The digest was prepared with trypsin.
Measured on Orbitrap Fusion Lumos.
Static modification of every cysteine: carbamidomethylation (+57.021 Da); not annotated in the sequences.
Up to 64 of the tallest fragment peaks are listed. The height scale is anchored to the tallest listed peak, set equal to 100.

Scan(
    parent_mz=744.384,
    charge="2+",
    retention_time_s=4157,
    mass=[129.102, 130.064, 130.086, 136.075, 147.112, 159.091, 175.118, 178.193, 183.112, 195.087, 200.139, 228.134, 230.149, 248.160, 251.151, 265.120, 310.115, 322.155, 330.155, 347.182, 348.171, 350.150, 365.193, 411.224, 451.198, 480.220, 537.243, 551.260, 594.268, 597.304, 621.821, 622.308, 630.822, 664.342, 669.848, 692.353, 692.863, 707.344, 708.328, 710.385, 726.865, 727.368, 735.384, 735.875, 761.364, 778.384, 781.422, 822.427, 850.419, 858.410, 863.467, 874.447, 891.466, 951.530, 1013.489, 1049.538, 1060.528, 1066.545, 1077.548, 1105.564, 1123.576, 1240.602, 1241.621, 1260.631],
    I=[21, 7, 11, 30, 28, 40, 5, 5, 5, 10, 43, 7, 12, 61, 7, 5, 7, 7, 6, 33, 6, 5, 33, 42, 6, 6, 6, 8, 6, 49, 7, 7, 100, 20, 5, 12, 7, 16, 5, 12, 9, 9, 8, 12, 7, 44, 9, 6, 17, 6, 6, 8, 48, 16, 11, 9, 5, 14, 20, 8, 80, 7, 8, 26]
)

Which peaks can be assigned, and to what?
147.11: y1 | 248.16: y2 | 411.22: y3 | 597.30: y4 | 710.39: y5 | 781.42: y6 | 951.53: y8 | 1066.55: y9 | 1123.58: y10 | 1260.63: y11 | 630.82: y11^2 | 228.13: b2 | 365.19: b3 | 537.24: b5 | 594.27: b6 | 707.34: b7 | 778.38: b8 | 891.47: b9 | 1077.55: b10 | 1240.60: b11 | 129.10: y1-18 | 130.09: y1-17 | 230.15: y2-18 | 1049.54: y9-17 | 1105.56: y10-18 | 621.82: y11-18^2 | 622.31: y11-17^2 | 347.18: b3-18 | 348.17: b3-17 | 761.36: b8-17 | 874.45: b9-17 | 1060.53: b10-17 | 200.14: a2 | 863.47: a9 | 735.38: parent-18^2 | 735.88: parent-17^2 | 195.09: internal HG | 251.15: internal LH | 265.12: internal YT | 310.12: internal HGD | 322.16: internal WY-28 | 350.15: internal WY | 451.20: internal WYT | 136.08: immonium Y | 159.09: immonium W

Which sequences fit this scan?
NLHGDGLAIWYTK (0.99)